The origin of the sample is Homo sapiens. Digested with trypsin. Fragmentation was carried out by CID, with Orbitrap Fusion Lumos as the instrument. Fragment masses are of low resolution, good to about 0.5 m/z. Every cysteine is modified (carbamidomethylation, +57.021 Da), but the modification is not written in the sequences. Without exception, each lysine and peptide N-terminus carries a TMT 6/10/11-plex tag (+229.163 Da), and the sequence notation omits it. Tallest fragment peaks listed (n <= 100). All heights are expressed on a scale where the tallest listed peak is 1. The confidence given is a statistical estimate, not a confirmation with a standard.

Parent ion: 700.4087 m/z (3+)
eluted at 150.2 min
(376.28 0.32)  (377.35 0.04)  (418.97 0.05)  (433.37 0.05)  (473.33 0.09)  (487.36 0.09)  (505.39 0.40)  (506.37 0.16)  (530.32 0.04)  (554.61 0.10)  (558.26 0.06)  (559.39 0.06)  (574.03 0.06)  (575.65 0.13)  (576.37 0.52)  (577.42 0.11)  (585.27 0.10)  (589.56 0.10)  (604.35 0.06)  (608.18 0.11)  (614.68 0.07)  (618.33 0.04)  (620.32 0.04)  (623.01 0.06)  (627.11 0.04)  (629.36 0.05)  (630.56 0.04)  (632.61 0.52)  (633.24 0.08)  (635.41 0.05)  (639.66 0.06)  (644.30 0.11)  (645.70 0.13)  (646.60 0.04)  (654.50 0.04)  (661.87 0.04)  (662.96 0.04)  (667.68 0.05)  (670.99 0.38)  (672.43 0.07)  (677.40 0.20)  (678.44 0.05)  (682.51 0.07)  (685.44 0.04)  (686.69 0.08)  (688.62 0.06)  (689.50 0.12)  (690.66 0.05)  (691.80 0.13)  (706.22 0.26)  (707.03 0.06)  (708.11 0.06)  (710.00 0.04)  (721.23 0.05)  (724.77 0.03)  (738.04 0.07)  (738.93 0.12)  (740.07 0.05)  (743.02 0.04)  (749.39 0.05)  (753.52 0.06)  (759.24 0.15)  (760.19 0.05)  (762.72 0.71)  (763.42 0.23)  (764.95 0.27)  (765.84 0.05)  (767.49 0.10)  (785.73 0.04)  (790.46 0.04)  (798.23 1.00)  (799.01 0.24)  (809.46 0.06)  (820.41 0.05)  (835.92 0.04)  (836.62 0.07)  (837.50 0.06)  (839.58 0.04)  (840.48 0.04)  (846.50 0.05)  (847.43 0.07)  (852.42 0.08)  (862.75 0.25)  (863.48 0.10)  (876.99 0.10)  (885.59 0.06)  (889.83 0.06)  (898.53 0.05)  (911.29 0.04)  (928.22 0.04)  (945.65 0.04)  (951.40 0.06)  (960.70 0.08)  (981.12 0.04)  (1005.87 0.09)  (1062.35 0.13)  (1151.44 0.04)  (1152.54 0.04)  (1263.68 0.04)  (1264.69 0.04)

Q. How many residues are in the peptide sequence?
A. 14 residues long.

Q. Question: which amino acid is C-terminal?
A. K, that is, lysine.

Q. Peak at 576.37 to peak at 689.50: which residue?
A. Difference 113.13, in line with leucine or isoleucine (L/I) (residue mass 113.08).

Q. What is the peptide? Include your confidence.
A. FVLSYPDVIFLAEK (0.99)

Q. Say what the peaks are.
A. 376.28 [y1], 505.39 [y2], 576.37 [y3], 689.50 [y4], 836.62 [y5], 589.56 [b3], 839.58 [b5], 1263.68 [b9], 632.61 [b9²⁺], 706.22 [b10²⁺], 762.72 [b11²⁺], 798.23 [b12²⁺], 862.75 [b13²⁺], 487.36 [y2-H2O], 506.37 [y2 isotope], 577.42 [y3 isotope], 690.66 [y4 isotope]

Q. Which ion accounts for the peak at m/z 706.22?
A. Assignment for m/z 706.22: b10²⁺, i.e. the first 10 residues (FVLSYPDVIF), charge 2+.

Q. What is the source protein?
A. Transcription termination factor 1, mitochondrial (MTERF1, Q99551), residues 313 to 326.